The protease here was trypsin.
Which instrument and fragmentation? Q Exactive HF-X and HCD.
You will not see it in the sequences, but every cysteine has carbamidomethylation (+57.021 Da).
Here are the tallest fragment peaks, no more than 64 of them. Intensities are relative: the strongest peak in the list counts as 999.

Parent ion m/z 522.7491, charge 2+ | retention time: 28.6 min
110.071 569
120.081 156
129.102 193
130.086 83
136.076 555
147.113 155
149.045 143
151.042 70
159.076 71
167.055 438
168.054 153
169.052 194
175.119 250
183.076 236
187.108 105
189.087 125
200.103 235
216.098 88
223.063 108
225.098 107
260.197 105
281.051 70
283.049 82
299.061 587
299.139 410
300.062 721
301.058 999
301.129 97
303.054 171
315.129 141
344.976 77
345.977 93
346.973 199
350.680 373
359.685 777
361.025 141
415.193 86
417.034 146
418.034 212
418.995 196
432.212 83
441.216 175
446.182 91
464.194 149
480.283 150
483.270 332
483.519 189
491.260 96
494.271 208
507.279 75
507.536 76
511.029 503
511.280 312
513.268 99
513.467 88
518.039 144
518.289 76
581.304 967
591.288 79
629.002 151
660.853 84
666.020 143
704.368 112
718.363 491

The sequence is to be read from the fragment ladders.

The precursor has m/z 522.7491 and charge 2+, which gives a neutral mass of 1043.484 Da.

y ions: C-terminus first, starting mass water plus a proton (19.018):
y1 175.119: +156.101 = R
y ion 494.271: +319.152 = maybe R + Y; order not shown
y ion 581.304: +87.033 = S
y ion 718.363: +137.059 = H
Remaining mass between the last y ion and MH+: 326.13 = maybe Y + Y

Together the steps give <326.13>HS<319.152>R, with each open stretch written as its mass.

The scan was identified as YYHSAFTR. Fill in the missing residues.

326.13 = YY (calculated 326.127)
319.152 = AFT (calculated 319.153)
The peptide's calculated mass is 1043.482 Da.

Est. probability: 99%
Matched peaks: [(175.12, "y1"), (494.27, "y4"), (581.30, "y5"), (718.36, "y6"), (359.69, "y6 2+"), (441.22, "y7 2+"), (464.19, "b3"), (350.68, "y6-H2O 2+"), (432.21, "y7-H2O 2+"), (446.18, "b3-H2O"), (299.14, "a2"), (110.07, "Imm-H"), (120.08, "Imm-F"), (136.08, "Imm-Y")]